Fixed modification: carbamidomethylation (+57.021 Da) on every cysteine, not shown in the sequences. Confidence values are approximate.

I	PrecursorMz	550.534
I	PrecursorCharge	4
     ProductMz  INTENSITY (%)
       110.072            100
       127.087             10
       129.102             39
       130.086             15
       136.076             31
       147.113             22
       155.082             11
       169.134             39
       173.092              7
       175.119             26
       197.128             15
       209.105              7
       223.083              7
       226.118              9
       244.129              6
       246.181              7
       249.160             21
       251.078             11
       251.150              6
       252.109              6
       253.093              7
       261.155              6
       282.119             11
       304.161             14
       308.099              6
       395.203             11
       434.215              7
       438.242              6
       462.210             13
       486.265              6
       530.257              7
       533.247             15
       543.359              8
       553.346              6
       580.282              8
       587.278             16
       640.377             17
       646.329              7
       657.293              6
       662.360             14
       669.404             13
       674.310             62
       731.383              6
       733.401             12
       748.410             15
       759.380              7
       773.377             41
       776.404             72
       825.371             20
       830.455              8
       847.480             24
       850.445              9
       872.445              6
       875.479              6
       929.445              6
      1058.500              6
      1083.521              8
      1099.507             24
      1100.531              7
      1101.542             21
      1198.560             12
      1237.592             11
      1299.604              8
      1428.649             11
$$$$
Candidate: EAAAHAIEATHNTEISGHIVK, probability 60%
Fragment assignments: {"imm. H": 110.07, "y1-H2O": 129.10, "y1": 147.11, "y6": 640.38, "b6-H2O": 533.25, "y1-NH3": 130.09, "b5-H2O": 462.21, "b12-H2O": 1198.56, "int(ISGH)": 395.20, "int(SGH)": 282.12, "b14-H2O": 1428.65, "b13-H2O": 1299.60, "b7-H2O": 646.33, "a2": 173.09, "y2": 246.18, "y14-H2O 2+": 759.38, "a3": 244.13, "y5": 553.35}

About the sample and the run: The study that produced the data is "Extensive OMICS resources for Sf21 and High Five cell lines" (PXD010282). The study's record names Spodoptera frugiperda and Trichoplusia ni. Recorded for this sample: strain: Sf21; material: cells; extract: tryptic peptides, high pH reversed-phase prefractionated; method: MaxQuant Andromeda peak list, HCD FTMS. Protease: trypsin. The peak lists were processed by MaxQuant, which moves fragments of known charge to their 1+ m/z.